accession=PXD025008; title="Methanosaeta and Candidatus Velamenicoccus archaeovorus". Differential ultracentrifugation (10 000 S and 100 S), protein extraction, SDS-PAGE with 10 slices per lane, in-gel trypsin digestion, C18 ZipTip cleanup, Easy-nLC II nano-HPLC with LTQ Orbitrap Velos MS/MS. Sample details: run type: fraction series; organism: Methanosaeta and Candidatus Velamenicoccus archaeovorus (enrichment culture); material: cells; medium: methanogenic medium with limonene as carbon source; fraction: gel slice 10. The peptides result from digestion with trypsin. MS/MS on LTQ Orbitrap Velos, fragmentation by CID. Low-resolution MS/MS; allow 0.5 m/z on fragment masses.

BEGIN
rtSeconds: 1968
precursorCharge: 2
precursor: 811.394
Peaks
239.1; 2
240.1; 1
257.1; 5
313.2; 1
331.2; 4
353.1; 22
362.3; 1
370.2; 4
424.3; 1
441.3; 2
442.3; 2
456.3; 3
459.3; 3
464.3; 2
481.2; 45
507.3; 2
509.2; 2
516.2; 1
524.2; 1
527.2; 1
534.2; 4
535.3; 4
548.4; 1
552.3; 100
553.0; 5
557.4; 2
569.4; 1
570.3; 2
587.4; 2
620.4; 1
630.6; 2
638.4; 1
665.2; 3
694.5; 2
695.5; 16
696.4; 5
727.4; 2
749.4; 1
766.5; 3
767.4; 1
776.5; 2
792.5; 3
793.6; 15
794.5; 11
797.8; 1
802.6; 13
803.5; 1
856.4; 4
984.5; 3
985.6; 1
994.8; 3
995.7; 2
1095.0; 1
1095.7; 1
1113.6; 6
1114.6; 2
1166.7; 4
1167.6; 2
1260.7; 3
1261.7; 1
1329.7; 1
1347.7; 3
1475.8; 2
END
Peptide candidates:
  RPSDASLEQEFSQK (90%)
PTMs: none; Theoretical neutral mass: 1620.7744 Da; Explained intensity: 16%; Backbone bonds with an ion: 7 of 13; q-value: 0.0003
Peak assignments:
- parent-H2O^2, 802.6
- b10, 1113.6
- y10, 1166.7
- b8, 856.4
- y6, 766.5
- b11, 1260.7
- b9, 984.5
- b4, 456.3
- b12, 1347.7
- b10^2, 557.4
- b7, 727.4
- b10 13C, 1114.6
- y10 13C, 1167.6
- y5, 638.4
- b11 13C, 1261.7
- y6 13C, 767.4
- y3, 362.3
- b9 13C, 985.6